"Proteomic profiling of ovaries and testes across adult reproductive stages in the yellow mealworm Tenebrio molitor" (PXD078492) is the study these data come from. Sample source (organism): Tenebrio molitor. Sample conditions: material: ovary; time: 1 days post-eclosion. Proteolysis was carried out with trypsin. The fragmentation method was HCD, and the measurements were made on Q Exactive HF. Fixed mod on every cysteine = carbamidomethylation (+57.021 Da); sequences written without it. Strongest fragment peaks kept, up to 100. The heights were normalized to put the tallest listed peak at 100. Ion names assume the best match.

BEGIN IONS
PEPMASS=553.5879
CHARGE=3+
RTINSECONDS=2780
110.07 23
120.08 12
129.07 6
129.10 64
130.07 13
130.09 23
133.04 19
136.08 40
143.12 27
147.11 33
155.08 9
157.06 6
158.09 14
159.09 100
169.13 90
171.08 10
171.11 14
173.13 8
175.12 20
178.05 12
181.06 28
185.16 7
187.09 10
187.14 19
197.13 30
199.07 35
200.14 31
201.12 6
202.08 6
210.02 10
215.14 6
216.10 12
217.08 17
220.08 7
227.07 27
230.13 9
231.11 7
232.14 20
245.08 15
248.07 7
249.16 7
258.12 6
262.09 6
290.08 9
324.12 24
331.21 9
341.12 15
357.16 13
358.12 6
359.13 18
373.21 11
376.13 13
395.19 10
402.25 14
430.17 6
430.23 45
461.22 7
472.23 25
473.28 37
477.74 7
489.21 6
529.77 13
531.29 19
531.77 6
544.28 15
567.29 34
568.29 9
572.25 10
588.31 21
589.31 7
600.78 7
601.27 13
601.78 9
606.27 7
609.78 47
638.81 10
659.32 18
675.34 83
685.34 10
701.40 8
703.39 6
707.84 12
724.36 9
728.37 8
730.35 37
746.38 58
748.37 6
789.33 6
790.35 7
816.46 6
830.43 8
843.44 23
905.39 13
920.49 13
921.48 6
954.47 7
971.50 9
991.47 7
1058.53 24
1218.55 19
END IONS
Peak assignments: 147.11 -> y1, 373.21 -> y3, 430.23 -> y4, 567.29 -> y5, 730.35 -> y6, 843.44 -> y7, 971.50 -> y8, 1058.53 -> y9, 529.77 -> y9++, 1218.55 -> y10, 609.78 -> y10++, 659.32 -> y11++, 707.84 -> y12++, 472.23 -> y12+++, 245.08 -> b2, 129.10 -> y1-H2O, 130.09 -> y1-NH3, 954.47 -> y8-NH3, 477.74 -> y8-NH3++, 600.78 -> y10-H2O++, 601.27 -> y10-NH3++, 227.07 -> b2-H2O, 324.12 -> b3-H2O, 217.08 -> a2, 357.16 -> int(PVC), 358.12 -> int(CSQ-H2O), 376.13 -> int(CSQ), 489.21 -> int(CSQI), 572.25 -> int(PVCSQ), 685.34 -> int(PVCSQI), 110.07 -> H immonium, 133.04 -> C(cam) immonium, 136.08 -> Y immonium
Possible peptides:
#1 EDPVCSQIYHGPEK - 99%
Chemical formula: C71H107N19O25S | Monoisotopic mass: 1657.7406 Da | Precursor error: +0.8 ppm | Matched intensity: 39% | Backbone bonds with an ion: 11 of 13 | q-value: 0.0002 | Protein match: 2-(3-amino-3-carboxypropyl)histidine synthase subunit 1 (GEV33_009815, A0A8J6L7H7) | Species: Tenebrio molitor